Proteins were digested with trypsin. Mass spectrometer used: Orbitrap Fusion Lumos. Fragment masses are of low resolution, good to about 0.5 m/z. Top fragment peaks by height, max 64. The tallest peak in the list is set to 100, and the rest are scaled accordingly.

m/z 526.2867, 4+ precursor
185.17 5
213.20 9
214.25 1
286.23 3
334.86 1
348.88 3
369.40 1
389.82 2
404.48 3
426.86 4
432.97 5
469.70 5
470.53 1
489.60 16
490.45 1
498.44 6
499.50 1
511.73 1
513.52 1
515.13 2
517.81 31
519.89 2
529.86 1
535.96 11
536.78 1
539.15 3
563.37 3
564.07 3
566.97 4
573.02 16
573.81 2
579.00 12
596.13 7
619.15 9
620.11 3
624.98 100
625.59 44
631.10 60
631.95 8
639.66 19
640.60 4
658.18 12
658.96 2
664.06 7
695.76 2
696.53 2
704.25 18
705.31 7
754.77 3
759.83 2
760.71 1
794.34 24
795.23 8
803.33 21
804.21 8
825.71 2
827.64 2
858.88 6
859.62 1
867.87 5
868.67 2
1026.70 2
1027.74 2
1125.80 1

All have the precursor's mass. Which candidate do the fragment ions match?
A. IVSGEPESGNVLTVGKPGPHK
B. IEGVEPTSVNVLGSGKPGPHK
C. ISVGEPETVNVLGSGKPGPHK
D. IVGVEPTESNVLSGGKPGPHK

IVGVEPTESNVLSGGKPGPHK, labeled D. Matched b and y ion counts: 8 for A, 9 for B, 10 for C and 22 for D.

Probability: 0.99
Matched peaks: y9(2+) (432.97); y10(2+) (489.60); y11(2+) (539.15); y12(2+) (596.13); y13(2+) (639.66); y13(3+) (426.86); y14(2+) (704.25); y14(3+) (469.70); y16(2+) (803.33); y16(3+) (535.96); y17(3+) (579.00); y19(3+) (631.10); b2 (213.20); b5 (498.44); b10 (1026.70); b11(2+) (563.37); y19-18(3+) (624.98); y17-18(3+) or y17-17(3+) (573.02); y16-18(2+) or y16-17(2+) (794.34); b5 M+1 (499.50); b10 M+1 (1027.74)